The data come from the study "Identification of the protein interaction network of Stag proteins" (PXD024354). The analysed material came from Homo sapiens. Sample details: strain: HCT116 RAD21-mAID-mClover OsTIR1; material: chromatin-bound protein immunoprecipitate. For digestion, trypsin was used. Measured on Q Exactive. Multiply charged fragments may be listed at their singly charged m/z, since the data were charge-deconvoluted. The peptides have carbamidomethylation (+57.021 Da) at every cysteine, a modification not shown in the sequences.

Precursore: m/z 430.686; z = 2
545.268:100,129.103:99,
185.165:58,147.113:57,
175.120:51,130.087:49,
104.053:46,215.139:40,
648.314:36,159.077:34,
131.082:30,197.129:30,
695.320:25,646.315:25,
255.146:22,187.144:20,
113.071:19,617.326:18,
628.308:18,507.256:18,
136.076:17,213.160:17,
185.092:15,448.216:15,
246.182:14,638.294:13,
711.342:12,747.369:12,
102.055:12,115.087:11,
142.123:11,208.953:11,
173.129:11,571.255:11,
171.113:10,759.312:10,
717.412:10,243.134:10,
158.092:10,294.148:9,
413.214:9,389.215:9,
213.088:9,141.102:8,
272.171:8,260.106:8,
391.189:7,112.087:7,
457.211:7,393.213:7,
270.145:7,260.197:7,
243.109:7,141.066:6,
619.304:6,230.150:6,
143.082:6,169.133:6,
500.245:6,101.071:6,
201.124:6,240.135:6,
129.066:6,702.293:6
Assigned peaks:
147.113: y1 +K
294.148: y2 +M[Oxidation]
457.211: y3 +Y
571.255: y4 +N
702.293: y5 +M
759.312: y6 +G
159.077: b2 +TG
129.103: y1-H2O
130.087: y1-NH3
230.150: y2-CH4SO
393.213: y3-CH4SO
507.256: y4-CH4SO
638.294: y5-CH4SO
695.320: y6-CH4SO
141.066: b2-H2O
131.082: a2
104.053: imm(M)
136.076: imm(Y)
Top hit: TGMNYM[Oxidation]K [confident]
Modifications: oxidation on M6
Molecular formula: C35H57N9O12S2
Measured neutral mass: 859.357 Da
Order not fixed by the main ion series: none